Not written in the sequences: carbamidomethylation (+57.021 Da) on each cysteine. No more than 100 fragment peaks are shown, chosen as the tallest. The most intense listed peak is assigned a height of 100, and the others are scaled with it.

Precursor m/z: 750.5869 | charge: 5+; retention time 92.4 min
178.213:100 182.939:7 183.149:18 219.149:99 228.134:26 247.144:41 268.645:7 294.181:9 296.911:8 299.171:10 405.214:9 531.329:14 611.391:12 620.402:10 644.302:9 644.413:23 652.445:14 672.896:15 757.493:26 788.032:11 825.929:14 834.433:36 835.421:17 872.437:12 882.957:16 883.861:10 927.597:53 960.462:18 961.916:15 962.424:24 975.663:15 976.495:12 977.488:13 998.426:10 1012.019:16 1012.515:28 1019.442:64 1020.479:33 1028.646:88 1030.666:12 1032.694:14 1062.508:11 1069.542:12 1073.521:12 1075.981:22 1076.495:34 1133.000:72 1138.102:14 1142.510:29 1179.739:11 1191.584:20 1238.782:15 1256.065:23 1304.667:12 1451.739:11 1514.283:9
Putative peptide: FVSAIEGMHPNQEDHETFVDINPLTGIILK(gg)AAK, 70%; or FVSAIEGMHPNQEDHETFVDINPLTGIILKAAK(gg), 20%
Protein match: Lysosome membrane protein 2 (SCARB2, Q14108); Residues: 349-381; Precursor neutral mass: 3747.898 Da
Peak identities (best match): a2 = 219.149 | y9 = 1028.646 | y8 = 927.597 | b2 = 247.144 | b20++ = 1142.510 | y6 = 757.493 | internal IN = 228.134 | b17++ isotope = 962.424 | b22++ = 1256.065 | y5 = 644.413 | b19-H2O++ = 1075.981 | b17++ = 961.916 | y11 = 1238.782 | y4 = 531.329 | y26-H2O++ = 1514.283 | b4 = 405.214

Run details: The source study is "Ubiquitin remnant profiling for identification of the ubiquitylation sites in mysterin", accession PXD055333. Species: Homo sapiens. Sample details: strain: HEK293T; material: cells; genotype: mysterin RZ finger mutant (H4509A) overexpression; extract: K-ε-GG ubiquitin remnant peptide enrichment. Digestion enzyme: trypsin. Data were collected with HCD fragmentation on Orbitrap Fusion Lumos.